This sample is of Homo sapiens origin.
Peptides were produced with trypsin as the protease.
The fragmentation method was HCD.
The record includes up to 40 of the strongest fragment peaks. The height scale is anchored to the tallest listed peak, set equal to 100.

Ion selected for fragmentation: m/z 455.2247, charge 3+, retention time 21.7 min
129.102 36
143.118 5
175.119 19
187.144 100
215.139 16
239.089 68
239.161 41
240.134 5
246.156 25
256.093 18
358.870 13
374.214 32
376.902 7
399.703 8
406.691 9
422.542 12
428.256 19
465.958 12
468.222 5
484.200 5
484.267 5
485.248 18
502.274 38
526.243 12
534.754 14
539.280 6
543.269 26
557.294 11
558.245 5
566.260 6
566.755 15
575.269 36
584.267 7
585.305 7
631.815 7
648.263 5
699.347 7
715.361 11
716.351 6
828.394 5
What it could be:
#1 TLKEENM[Oxidation]QQAR 99%
PTMs: oxidation on M7
Chemical formula: C54H94N18O21S
Calculated mass: 1362.6562 Da
Error: -2.9 ppm
Intensity explained: 50%
Source protein: Gamma-taxilin (TXLNG, Q9NUQ3)
Position in protein: 221-231
Neutral mass: 1362.652 Da
Labelled peaks: 187.144: a2, 502.274: y4, 575.269: y9^2, 374.214: y3, 543.269: y9-CH4SO^2, 246.156: y2, 175.119: y1, 485.248: y4-NH3, 215.139: b2, 566.755: y9-NH3^2, 715.361: b6, 631.815: y10^2, 566.260: y9-H2O^2, 828.394: y7-CH4SO